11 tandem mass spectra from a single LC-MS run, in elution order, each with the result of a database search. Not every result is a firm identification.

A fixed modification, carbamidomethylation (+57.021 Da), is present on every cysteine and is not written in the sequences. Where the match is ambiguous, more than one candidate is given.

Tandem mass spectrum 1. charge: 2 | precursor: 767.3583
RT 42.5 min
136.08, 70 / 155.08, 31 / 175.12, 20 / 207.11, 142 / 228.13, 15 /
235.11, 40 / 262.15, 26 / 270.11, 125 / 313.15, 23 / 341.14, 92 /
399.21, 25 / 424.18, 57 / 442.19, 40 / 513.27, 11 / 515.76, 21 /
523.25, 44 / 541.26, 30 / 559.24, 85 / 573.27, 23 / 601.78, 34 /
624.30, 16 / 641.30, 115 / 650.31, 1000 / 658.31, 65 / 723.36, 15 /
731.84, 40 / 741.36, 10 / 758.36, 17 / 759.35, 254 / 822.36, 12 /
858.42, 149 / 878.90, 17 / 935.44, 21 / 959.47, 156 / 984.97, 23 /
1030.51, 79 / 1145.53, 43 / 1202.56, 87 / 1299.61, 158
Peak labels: 175.12 [y1] | 262.15 [y2] | 399.21 [y3] | 559.24 [y4] | 658.31 [y5] | 759.35 [y6] | 858.42 [y7] | 959.47 [y8] | 1030.51 [y9] | 515.76 [y9++] | 1145.53 [y10] | 573.27 [y10++] | 1202.56 [y11] | 601.78 [y11++] | 1299.61 [y12] | 650.31 [y12++] | 731.84 [y13++] | 235.11 [b2] | 641.30 [y12-H2O++] | 207.11 [a2] | 155.08 [PG internal] | 270.11 [PGD internal] | 341.14 [PGDA internal] | 442.19 [PGDAT internal] | 541.26 [PGDATV internal] | 136.08 [imm. Y]
Best candidate: AYPGDATVTVCHSR
Conf.: firm
Not ruled out: nothing close
Backbone bonds with an ion: 13 of 13

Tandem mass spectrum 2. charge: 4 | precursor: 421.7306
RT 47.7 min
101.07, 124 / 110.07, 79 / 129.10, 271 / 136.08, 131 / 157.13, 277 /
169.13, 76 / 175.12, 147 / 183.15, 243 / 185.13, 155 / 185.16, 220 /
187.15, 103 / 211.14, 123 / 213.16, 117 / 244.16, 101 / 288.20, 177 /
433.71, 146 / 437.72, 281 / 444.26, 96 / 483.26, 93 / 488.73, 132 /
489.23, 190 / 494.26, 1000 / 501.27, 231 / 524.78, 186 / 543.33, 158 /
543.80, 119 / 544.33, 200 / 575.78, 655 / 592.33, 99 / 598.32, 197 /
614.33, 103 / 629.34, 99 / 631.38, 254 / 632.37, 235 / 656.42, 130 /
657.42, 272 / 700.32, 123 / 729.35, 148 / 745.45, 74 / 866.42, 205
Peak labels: 175.12 [y1] | 288.20 [y2] | 437.72 [y7++] | 494.26 [y8++] | 543.80 [y9++] | 592.33 [y10++] | 501.27 [b5] | 598.32 [b6] | 483.26 [b5-H2O]
Best candidate: SGKLDPVIGRDEEIR
Conf.: good
Not ruled out: nothing close
Backbone bonds with an ion: 6 of 14

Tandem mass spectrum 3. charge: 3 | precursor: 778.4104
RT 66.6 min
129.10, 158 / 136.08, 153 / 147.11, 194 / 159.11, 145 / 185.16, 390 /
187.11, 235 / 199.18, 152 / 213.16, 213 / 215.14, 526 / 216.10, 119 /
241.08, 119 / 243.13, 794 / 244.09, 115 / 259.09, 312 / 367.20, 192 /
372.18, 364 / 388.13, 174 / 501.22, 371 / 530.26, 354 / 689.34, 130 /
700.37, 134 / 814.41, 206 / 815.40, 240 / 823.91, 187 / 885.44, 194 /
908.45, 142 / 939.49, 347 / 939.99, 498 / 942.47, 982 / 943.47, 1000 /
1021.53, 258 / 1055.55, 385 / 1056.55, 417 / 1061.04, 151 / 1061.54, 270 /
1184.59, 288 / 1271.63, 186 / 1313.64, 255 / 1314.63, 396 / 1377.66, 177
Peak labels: 147.11 [y1] | 939.49 [y18++] | 1061.04 [y20++] | 213.16 [b2] | 129.10 [y1-H2O] | 689.34 [y6-NH3] | 185.16 [a2] | 136.08 [imm. Y] | 939.99 [y18++ isotope] | 1061.54 [y20++ isotope]
Best candidate: IVNEPTAAALAYGIDKANKDMK
Conf.: tentative
Not ruled out: nothing close
Another precursor seems to contribute: IEEELGANAVYGYK (2+, m/z 778.38): 243.13 [b2] | 367.20 [y3] | 372.18 [b3] | 501.22 [b4] | 530.26 [y4] | 700.37 [y6] | 814.41 [y7] | 885.44 [y8] | 942.47 [y9] | 1055.55 [y10] | 1184.59 [y11] | 1313.64 [y12]

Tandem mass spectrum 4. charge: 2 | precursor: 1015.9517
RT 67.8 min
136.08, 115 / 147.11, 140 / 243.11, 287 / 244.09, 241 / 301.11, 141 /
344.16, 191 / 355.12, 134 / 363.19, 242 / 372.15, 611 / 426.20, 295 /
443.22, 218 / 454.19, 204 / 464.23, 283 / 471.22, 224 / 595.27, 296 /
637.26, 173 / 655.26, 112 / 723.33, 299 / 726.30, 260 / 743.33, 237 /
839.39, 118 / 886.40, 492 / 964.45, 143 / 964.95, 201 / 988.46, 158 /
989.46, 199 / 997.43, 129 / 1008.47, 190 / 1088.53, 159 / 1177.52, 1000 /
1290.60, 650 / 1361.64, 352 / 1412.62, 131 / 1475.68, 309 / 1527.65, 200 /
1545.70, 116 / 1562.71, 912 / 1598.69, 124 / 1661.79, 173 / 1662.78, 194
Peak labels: 988.46 [y9] | 136.08 [imm. Y]
Best candidate: LASYADCYVNDAFGTAHR
Conf.: tentative
Not ruled out: nothing close

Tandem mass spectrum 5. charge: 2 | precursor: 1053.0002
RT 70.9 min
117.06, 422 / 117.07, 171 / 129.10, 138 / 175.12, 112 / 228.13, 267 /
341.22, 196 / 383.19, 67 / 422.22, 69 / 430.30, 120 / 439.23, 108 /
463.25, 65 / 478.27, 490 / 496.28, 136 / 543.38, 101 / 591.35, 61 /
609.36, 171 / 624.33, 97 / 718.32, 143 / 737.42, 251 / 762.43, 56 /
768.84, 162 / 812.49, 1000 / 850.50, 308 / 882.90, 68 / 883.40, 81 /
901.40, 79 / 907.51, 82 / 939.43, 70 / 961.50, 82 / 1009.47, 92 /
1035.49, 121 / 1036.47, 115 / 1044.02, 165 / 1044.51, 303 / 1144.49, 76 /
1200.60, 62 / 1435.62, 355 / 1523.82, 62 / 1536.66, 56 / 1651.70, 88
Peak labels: 175.12 [y1] | 439.23 [y3] | 901.40 [y7] | 1144.49 [y9] | 1435.62 [y12] | 718.32 [y12++] | 1536.66 [y13] | 768.84 [y13++] | 1651.70 [y14] | 882.90 [y15++] | 939.43 [y16++] | 228.13 [b2] | 341.22 [b3] | 961.50 [b9] | 883.40 [y7-H2O]
Best candidate: INILDTPGHQDFAEDTYR
Conf.: firm
Not ruled out: nothing close
Backbone bonds with an ion: 9 of 17

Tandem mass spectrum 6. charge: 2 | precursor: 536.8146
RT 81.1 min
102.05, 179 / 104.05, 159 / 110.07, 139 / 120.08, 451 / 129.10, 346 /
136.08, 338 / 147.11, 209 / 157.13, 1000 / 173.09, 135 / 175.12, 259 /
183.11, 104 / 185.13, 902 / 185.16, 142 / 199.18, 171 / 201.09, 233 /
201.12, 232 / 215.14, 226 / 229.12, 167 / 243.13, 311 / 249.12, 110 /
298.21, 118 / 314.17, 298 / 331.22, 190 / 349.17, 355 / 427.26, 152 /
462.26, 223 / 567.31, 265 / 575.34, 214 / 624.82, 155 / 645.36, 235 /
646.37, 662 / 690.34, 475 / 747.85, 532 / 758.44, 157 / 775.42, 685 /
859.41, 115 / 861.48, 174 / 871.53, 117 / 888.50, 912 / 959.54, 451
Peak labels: 147.11 [y1] | 349.17 [y3] | 462.26 [y4] | 575.34 [y5] | 646.37 [y6] | 775.42 [y7] | 888.50 [y8] | 959.54 [y9] | 185.13 [b2] | 298.21 [b3] | 427.26 [b4] | 129.10 [y1-H2O] | 157.13 [a2] | 173.09 [EA-CO internal] | 183.11 [IS-H2O internal] | 201.09 [EA internal] | 201.12 [IS internal] | 215.14 [LE-CO internal] | 243.13 [LE internal] | 314.17 [ALE internal] | 102.05 [imm. E]
Best candidate: LALEALISDK
Conf.: firm
Not ruled out: nothing close
Backbone bonds with an ion: 8 of 9
Source protein: 3-dehydroquinate dehydratase (aroQ, A0A3E4IQ17)

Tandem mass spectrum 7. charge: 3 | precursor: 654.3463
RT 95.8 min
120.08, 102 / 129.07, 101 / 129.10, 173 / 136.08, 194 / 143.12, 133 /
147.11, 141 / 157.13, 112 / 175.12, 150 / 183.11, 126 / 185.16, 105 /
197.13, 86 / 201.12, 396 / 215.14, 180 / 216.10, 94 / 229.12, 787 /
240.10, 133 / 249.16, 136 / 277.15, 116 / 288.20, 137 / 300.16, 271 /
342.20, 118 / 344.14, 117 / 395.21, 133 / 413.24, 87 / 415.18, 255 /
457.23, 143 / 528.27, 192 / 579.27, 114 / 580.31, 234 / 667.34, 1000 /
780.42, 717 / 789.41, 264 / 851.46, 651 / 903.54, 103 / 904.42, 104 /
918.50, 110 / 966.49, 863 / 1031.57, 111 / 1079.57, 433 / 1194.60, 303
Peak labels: 175.12 [y1] | 579.27 [y5] | 789.41 [y7] | 395.21 [y7++] | 215.14 [b2] | 197.13 [b2-H2O] | 136.08 [imm. Y]
Best candidate: ITELGIYPAVDPLESTSR
Conf.: good
Not ruled out: nothing close
Backbone bonds with an ion: 4 of 17
Another precursor seems to contribute: LDLDALSYELR (2+, m/z 654.34): 229.12 [b2] | 288.20 [y2] | 342.20 [b3] | 457.23 [b4] | 528.27 [b5] | 580.31 [y4] | 667.34 [y5] | 780.42 [y6] | 851.46 [y7] | 966.49 [y8] | 1079.57 [y9] | 1194.60 [y10]

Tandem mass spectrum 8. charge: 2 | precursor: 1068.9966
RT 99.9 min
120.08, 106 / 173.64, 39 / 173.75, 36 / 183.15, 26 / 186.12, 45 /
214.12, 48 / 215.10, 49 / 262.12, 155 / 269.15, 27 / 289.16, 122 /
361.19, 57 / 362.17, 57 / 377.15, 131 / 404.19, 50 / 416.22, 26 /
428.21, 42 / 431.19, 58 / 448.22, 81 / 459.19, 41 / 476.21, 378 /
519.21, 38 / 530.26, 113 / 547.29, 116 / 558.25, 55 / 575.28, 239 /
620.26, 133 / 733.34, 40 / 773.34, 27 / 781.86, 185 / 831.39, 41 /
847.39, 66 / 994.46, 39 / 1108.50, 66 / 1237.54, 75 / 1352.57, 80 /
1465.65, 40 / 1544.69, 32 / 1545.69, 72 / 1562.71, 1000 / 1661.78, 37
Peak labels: 289.16 [y2] | 404.19 [y3] | 519.21 [y4] | 620.26 [y5] | 733.34 [y6] | 847.39 [y7] | 994.46 [y8] | 1108.50 [y9] | 1237.54 [y10] | 1352.57 [y11] | 1465.65 [y12] | 1562.71 [y13] | 781.86 [y13++] | 1661.78 [y14] | 831.39 [y14++] | 215.10 [b2] | 362.17 [b3] | 476.21 [b4] | 575.28 [b5] | 1544.69 [y13-H2O] | 1545.69 [y13-NH3] | 773.34 [y13-NH3++] | 459.19 [b4-NH3] | 558.25 [b5-NH3] | 448.22 [a4] | 547.29 [a5] | 186.12 [NV-CO internal] | 214.12 [NV internal] | 262.12 [FN internal] | 361.19 [FNV internal] | 377.15 [DFN internal] | 120.08 [imm. F]
Best candidate: VDFNVPLDENFNITDDNR
Conf.: firm
Not ruled out: nothing close
Backbone bonds with an ion: 15 of 17
Source protein: Phosphoglycerate kinase (pgk, A0A412Y6J1)

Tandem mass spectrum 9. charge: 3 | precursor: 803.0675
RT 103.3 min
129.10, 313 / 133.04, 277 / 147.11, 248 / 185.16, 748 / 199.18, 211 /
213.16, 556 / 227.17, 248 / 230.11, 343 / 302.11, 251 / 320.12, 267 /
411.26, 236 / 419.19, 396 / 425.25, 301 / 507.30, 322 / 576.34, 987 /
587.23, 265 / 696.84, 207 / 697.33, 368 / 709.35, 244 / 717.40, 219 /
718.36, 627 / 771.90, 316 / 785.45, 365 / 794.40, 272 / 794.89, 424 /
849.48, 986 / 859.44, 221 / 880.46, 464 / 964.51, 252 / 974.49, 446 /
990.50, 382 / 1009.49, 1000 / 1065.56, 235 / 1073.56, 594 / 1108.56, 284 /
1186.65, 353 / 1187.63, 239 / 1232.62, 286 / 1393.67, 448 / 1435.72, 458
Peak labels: 849.48 [y7] | 425.25 [y7++] | 964.51 [y8] | 1065.56 [y9] | 1435.72 [y13] | 718.36 [y13++] | 709.35 [y13-H2O++]
Best candidate: MANDILNSIPDGTTDPTLLSYR
Conf.: tentative
Not ruled out: nothing close
Another precursor seems to contribute: IVGNNVEYQQTAAAK (2+, m/z 803.41): 147.11 [y1] | 213.16 [b2] | 880.46 [y8] | 1009.49 [y9] | 1108.56 [y10] | 1393.67 [y13]

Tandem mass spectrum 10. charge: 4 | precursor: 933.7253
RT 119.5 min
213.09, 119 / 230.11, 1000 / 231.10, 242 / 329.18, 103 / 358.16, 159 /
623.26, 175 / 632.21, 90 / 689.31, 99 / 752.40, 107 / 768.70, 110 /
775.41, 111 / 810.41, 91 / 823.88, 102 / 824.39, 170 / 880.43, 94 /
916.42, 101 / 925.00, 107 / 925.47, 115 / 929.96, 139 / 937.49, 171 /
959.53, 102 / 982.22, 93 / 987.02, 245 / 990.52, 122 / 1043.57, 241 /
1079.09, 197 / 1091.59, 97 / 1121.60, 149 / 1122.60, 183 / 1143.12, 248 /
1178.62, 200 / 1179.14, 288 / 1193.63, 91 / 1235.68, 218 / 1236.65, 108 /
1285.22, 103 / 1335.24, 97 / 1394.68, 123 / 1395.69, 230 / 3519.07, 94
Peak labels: 775.41 [y6] | 990.52 [y9] | 752.40 [y14++] | 937.49 [y18++] | 987.02 [y19++] | 1043.57 [y20++] | 1079.09 [y21++] | 1143.12 [y22++] | 1178.62 [y23++] | 1335.24 [y26++] | 1091.59 [y33+++] | 632.21 [b7] | 230.11 [TAG internal] | 329.18 [VTAG internal]
Best candidate: TGDDAGDGTTTATVLAQAIVAEGLKNVTAGASPM(+15.99)DIKR
Conf.: good
Not ruled out: nothing close
Backbone bonds with an ion: 12 of 37

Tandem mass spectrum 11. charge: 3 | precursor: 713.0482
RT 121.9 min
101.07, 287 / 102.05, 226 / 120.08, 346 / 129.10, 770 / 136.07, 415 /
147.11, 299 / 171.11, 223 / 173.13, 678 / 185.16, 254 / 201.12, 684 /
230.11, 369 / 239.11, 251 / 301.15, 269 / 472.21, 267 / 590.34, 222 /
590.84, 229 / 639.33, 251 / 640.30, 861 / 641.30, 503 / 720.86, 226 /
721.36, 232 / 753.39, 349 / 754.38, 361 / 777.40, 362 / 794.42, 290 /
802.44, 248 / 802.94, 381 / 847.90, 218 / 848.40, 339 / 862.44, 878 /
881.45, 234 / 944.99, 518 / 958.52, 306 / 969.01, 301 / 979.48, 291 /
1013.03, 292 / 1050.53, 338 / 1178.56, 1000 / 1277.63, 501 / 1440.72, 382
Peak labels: 147.11 [y1] | 979.48 [y8] | 1050.53 [y9] | 1178.56 [y11] | 1277.63 [y12] | 639.33 [y12++] | 1440.72 [y13] | 720.86 [y13++] | 777.40 [y14++] | 862.44 [y16++] | 969.01 [y19++] | 201.12 [b2] | 129.10 [y1-H2O] | 173.13 [a2] | 171.11 [VA internal] | 230.11 [AAS internal] | 301.15 [SGGV internal] | 102.05 [imm. E] | 136.07 [imm. Y]
Best candidate: LSGGVAVLYVGAASEVEMKEK
Conf.: good
Not ruled out: nothing close
Backbone bonds with an ion: 9 of 20

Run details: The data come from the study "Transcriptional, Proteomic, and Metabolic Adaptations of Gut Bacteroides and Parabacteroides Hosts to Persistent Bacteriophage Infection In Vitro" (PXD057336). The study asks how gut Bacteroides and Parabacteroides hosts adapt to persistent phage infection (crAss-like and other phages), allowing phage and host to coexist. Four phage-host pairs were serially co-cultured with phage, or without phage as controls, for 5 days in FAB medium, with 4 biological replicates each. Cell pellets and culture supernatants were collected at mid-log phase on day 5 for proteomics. Protease for the digest: trypsin. MS2 spectra: HCD, acquired on Orbitrap Exploris 480.